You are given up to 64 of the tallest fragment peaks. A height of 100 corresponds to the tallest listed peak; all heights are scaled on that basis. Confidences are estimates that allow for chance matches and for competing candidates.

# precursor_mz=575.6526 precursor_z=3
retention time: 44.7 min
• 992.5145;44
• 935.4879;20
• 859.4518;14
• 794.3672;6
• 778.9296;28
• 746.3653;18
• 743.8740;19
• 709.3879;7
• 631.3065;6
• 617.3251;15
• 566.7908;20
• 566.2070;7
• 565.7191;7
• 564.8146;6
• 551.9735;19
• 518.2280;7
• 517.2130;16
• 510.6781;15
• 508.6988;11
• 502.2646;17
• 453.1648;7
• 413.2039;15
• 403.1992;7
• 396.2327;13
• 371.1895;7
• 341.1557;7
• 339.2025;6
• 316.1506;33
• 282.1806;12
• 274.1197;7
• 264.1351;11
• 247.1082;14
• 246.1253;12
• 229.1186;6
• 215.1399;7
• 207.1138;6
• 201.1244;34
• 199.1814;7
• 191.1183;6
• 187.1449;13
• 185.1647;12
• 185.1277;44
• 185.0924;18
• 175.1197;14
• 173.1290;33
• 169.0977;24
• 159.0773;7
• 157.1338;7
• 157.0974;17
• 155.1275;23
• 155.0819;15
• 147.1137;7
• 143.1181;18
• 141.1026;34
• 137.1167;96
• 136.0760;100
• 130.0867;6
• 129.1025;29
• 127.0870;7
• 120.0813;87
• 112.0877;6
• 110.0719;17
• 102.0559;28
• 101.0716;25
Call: APSLDIK(+8.01)GPEVDVSGPK(+8.01)
Confidence in the match: 85%
Molecular formula: C63[13C]12H125N15[15N]4O26
Bonds covered: 8 of 16
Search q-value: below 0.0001
Source protein: Neuroblast differentiation-associated protein AHNAK (AHNAK, Q09666)
Residues whose order the peaks leave open: S3-I6, P9-E10, V11-V13, S14-P16
Labelled peaks: y_1 (155.1275) | y_4 (396.2327) | y_7 (709.3879) | y_9 (935.4879) | y_10 (992.5145) | y_11++ (564.8146) | y_15++ (778.9296) | y_16+++ (551.9735) | b_2 (169.0977) | y_1-H2O (137.1167) | a_2 (141.1026) | immonium E (102.0559)

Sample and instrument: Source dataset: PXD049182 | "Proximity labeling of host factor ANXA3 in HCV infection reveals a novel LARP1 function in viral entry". Sample conditions: organism: Homo sapiens; hepatitis C virus; strain: Huh7.5; material: cell lysate streptavidin pull-down; extract: biotinylated proteins, streptavidin enrichment, in-gel trypsin digest. Protein cleavage by trypsin. Fragment spectra were generated by HCD and measured on Q Exactive.